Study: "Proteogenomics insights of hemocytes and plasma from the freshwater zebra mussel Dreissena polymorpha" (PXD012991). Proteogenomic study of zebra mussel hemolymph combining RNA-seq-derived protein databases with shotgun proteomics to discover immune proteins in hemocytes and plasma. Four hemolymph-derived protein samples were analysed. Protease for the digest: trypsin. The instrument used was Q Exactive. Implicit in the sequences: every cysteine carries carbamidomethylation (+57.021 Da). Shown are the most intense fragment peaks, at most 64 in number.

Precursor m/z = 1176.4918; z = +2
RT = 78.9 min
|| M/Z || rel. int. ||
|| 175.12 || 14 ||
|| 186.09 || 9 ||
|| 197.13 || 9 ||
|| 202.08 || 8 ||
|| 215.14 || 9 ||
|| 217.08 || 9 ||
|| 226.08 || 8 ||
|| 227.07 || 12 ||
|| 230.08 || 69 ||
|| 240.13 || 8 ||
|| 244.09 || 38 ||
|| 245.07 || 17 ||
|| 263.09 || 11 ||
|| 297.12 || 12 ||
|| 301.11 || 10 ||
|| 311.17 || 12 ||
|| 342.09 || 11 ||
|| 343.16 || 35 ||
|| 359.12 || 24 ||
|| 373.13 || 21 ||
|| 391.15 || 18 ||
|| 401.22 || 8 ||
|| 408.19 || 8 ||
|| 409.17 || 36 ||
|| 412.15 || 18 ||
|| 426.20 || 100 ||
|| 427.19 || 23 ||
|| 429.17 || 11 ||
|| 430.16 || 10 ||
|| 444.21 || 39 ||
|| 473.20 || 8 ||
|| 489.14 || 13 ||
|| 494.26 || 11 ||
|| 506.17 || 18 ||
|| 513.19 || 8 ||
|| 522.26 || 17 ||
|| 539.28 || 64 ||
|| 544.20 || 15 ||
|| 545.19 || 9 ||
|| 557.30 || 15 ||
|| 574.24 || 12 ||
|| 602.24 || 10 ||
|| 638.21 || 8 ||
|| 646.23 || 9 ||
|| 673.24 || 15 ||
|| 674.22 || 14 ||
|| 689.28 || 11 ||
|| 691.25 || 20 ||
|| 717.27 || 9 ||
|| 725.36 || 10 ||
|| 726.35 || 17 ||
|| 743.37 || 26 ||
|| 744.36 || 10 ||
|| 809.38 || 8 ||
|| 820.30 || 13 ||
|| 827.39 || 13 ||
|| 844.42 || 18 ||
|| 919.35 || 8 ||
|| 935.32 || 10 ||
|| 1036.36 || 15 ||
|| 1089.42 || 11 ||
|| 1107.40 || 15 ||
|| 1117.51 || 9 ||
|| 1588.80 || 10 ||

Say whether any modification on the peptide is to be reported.
None.

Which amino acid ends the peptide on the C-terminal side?
Glutamate, symbol E.

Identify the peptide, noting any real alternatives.
DNLTLWTSDAQATDEGQDQDE (confidence 0.99)

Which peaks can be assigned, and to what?
263.09 y(2) | 391.15 y(3) | 506.17 y(4) | 691.25 y(6) | 820.30 y(7) | 935.32 y(8) | 1036.36 y(9) | 1107.40 y(10) | 230.08 b(2) | 343.16 b(3) | 444.21 b(4) | 557.30 b(5) | 743.37 b(6) | 844.42 b(7) | 1117.51 b(10) | 245.07 y(2)-H2O | 373.13 y(3)-H2O | 489.14 y(4)-NH3 | 673.24 y(6)-H2O | 674.22 y(6)-NH3 | 426.20 b(4)-H2O | 539.28 b(5)-H2O | 725.36 b(6)-H2O | 726.35 b(6)-NH3 | 827.39 b(7)-NH3 | 202.08 a(2) | 186.09 int(GQ) | 197.13 int(LT-H2O) | 215.14 int(LT) | 217.08 int(TD) | 244.09 int(QD) | 301.11 int(GQD) | 359.12 int(DQD) | 401.22 int(TLW) | 429.17 int(GQDQ) | 430.16 int(DEGQ)

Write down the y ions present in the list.
y2, y3, y4, y6, y7, y8, y9 and y10.

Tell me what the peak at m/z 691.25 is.
For m/z 691.25, the assignment is y(6): the last 6 residues (GQDQDE), charge 1+.

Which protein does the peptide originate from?
14-3-3 domain-containing protein (DPMN_086258, A0A9D3YH81), residues 227 to 247.